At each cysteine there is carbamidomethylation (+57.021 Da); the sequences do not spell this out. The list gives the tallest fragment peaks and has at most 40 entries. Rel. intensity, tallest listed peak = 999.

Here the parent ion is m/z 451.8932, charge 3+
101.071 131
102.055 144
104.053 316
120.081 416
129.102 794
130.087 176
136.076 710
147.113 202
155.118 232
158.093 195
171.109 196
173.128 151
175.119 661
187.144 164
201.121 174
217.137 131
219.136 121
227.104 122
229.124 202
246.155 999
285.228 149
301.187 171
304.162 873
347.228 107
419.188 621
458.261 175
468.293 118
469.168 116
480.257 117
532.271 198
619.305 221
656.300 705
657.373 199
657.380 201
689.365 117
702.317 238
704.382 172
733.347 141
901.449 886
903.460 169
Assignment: KIDTYNSLDER 99%
Modified residues: none; Chemical formula: C57H92N16O22; Calculated mass: 1352.6572 Da; Precursor error: +0.4 ppm; Share of listed intensity explained: 33%; Cleavages seen: 7 of 10; Order taken from the database: K1-T4
Peak annotations: y1 +R 175.119 | y2 +E 304.162 | y3 +D 419.188 | y4 +L 532.271 | y5 +S 619.305 | y6 +N 733.347 | b4 458.261 | y1-NH3 158.093 | immonium E 102.055 | immonium Y 136.076

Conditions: The sample: organism: Physcomitrella patens. Peptides were generated by digestion with trypsin. Tandem mass spectra were obtained on Q Exactive.